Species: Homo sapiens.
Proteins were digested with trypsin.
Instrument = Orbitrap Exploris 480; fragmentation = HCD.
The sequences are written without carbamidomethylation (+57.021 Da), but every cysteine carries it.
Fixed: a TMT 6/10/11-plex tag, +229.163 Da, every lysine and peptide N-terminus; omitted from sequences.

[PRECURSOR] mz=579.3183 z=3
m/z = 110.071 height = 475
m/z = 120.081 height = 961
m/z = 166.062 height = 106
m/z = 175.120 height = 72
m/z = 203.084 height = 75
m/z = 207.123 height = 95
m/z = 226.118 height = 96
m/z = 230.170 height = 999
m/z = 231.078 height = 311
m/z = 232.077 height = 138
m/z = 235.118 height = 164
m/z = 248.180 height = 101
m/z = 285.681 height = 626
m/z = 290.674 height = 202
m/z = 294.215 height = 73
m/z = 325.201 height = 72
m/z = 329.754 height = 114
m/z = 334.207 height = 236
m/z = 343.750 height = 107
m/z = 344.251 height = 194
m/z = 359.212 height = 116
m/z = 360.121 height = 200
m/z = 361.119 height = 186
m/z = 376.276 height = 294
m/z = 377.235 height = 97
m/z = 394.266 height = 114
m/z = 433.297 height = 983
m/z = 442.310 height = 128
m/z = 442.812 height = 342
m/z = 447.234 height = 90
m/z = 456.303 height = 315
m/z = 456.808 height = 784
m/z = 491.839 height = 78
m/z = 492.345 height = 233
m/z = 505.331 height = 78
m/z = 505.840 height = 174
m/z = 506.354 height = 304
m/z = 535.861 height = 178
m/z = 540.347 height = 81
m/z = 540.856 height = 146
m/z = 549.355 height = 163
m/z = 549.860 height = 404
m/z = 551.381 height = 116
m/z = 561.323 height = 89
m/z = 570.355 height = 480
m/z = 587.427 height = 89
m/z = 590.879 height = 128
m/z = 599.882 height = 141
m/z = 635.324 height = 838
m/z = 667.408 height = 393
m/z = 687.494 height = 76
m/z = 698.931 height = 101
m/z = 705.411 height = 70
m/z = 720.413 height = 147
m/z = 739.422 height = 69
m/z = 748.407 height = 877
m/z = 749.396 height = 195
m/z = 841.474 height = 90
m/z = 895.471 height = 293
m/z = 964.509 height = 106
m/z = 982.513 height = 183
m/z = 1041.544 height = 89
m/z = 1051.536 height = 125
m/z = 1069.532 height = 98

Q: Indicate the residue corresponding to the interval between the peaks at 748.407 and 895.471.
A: Measured gap 147.064 versus residue mass 147.068: a match to phenylalanine (F).

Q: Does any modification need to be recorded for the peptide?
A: Yes, list deamidation on Q3.

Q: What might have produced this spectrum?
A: EFQ(deam)LFSSPHGK
Confidence: confident

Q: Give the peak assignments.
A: intact tag 230.170; y2 433.297; immonium F 120.081; b4 748.407; b3 635.324; y3^2 285.681; y3 570.355; immonium H 110.071; y4 667.408; y1 376.276; b5 895.471; y4^2 334.207; b6 982.513; internal PH 235.118; a4 720.413; b7-H2O 1051.536; b1 359.212; b7 1069.532; internal PH-CO 207.123; y6 841.474; a7 1041.544

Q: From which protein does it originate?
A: Serotransferrin (TF, P02787), residues 300 to 310.

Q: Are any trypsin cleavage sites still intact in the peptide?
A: It has none.